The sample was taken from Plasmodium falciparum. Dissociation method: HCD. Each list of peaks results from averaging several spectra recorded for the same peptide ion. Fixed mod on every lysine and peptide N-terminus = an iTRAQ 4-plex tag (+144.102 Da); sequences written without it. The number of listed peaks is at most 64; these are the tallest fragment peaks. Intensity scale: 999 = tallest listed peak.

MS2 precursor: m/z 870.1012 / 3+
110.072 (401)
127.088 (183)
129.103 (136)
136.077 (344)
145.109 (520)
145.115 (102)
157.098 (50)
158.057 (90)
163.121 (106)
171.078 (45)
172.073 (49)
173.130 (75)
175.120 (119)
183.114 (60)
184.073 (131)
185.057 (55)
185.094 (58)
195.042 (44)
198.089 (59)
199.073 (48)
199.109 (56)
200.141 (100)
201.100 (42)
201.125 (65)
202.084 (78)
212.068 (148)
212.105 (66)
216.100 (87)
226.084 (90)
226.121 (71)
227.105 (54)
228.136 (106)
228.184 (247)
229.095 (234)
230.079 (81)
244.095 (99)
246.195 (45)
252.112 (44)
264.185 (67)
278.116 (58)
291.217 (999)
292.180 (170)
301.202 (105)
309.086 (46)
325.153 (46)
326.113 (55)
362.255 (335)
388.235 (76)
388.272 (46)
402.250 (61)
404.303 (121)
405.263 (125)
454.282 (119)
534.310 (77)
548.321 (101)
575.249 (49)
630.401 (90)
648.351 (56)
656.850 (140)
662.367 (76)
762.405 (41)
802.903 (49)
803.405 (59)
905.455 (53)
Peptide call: FLENNYKDYEVNENGEAK (confidence 0.99)
Mods: only the fixed ones; Elemental formula: C107[13C]9H174N27[15N]3O38; Monoisotopic mass: 2607.2818 Da; Bond coverage: 12 of 17; Order not fixed by the main ion series: Y6-D8, Y9-E10, N12-E13, G15-E16
Peaks accounted for:
- 291.22: y1
- 362.26: y2
- 548.32: y4
- 662.37: y5
- 905.46: y7
- 292.18: b1
- 405.26: b2
- 534.31: b3
- 648.35: b4
- 762.41: b5
- 656.85: b8++
- 802.90: b10++
- 264.19: a1
- 136.08: Y immonium
- 145.11: cleaved tag
- 803.41: b10++ iso1